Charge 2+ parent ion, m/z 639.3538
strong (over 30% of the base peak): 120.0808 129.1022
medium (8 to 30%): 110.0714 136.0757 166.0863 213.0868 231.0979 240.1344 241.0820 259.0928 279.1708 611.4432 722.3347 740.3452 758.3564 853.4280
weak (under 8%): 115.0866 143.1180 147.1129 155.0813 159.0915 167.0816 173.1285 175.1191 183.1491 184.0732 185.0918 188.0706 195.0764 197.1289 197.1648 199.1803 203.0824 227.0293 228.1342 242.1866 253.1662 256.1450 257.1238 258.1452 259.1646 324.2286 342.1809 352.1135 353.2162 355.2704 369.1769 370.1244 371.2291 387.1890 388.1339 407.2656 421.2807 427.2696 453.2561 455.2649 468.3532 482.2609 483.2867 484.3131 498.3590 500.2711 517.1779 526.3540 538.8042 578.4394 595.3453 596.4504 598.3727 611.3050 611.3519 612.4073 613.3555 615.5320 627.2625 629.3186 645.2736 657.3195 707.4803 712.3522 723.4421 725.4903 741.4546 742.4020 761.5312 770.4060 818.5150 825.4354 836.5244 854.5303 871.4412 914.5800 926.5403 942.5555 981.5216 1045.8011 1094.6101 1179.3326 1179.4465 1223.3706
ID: EEEEKLLKLF (almost certain)
Molecular formula: C59H96N12O19
Calculated monoisotopic mass: 1276.6915 Da
Bonds covered: 8 of 9
Protein: GRB10-interacting GYF protein 2 (GIGYF2, Q6Y7W6)
Taxon: Homo sapiens
Neutral mass: 1276.693 Da
Residues the ladder does not order: none
Assignments:
ion	m/z
immonium F	120.0808
y1	166.0863
a2	231.0979
b2-18	241.0820
b2	259.0928
y2	279.1708
int EKL-18	353.2162
int KLL	355.2704
int EEK-18	369.1769
b3-18	370.1244
int EKL	371.2291
int EEK	387.1890
b3	388.1339
y3	407.2656
int LLKL	468.3532
int EKLL	484.3131
b8^2	500.2711
b4	517.1779
b5-18	627.2625
b5	645.2736
b6-18	740.3452
b6	758.3564
y6	761.5312
b7-18	853.4280
b7	871.4412
b8-18	981.5216
b9-18	1094.6101

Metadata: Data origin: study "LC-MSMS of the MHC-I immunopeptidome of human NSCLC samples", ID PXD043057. Derived from Homo sapiens. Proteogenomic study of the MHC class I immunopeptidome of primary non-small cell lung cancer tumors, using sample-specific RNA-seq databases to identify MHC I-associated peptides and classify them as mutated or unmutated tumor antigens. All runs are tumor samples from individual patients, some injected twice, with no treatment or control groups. Sample details: material: lung tumor tissue; clinical group: non-small cell lung carcinoma; extract: MHC class I immunoprecipitation (W6/32), eluted peptides. No protease step here; the peptides were measured undigested. Spectra were acquired on orbitrap.